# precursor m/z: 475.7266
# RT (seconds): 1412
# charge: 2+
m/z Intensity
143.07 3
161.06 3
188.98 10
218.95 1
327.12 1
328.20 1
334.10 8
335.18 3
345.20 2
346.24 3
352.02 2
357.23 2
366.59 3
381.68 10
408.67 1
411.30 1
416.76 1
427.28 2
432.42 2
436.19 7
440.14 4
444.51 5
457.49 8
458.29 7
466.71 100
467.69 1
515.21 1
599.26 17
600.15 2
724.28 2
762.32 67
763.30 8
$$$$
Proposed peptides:
- STYYTSTK (prob. 99%)
Modified residues: none; Chemical formula: C42H63N9O16; Mass error: -0.7 ppm; Matched intensity: 83%; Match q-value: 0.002; Measured neutral mass: 949.439 Da
Fragment ions:
335.18: y_3 +STK
436.19: y_4 +T
599.26: y_5 +Y
762.32: y_6 +Y
381.68: y_6^2
432.42: y_7^2 +T
188.98: b_2 +ST
515.21: b_4 +YY
334.10: b_3-H2O
161.06: a_2
466.71: prec-H2O^2
600.15: y_5 13C
763.30: y_6 13C

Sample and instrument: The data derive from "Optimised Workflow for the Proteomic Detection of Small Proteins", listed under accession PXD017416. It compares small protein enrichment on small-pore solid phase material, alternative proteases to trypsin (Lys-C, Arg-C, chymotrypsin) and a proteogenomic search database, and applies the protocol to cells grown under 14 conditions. Experimental condition: organism: Bacillus subtilis; strain: 168 trp+; material: cells; extract: Arg-C digest; method: LTQ Orbitrap Elite, CID. The sample was digested using trypsin. These are CID spectra. Fragment tolerance: 0.5 m/z.